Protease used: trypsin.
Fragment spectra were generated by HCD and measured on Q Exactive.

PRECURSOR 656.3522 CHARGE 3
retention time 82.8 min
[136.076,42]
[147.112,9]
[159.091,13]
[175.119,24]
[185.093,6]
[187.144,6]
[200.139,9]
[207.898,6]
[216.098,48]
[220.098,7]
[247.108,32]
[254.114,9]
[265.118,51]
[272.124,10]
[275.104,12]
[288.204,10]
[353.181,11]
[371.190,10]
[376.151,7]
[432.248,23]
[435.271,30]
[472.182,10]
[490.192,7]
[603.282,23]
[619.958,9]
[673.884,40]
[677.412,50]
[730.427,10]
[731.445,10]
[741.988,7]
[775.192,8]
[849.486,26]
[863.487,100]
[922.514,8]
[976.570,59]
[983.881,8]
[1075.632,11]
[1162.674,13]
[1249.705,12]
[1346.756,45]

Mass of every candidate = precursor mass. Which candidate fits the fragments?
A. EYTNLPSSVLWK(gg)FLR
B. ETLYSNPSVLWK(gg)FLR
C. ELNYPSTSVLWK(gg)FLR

A = EYTNLPSSVLWK(gg)FLR. Tally of matched b and y ions: 13 for A, 9 for B and 9 for C.

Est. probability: 0.99
Explained peaks: 863.487 (y5+); 976.570 (y6+); 265.118 (a2+); 677.412 (y4+); 216.098 (int(TN)); 1346.756 (y10+); 136.076 (Y immonium); 673.884 (y10++); 435.271 (y3+); 175.119 (y1+); 603.282 (b5-H2O+); 432.248 (y5++); 1162.674 (y8+); 159.091 (W immonium); 275.104 (b2-H2O+); 1249.705 (y9+); 1075.632 (y7+); 371.190 (int(PSSV)); 730.427 (y11++); 288.204 (y2+); 272.124 (int(PSS)); 254.114 (int(PSS-H2O)); 376.151 (b3-H2O+); 490.192 (b4-H2O+); 185.093 (int(PS))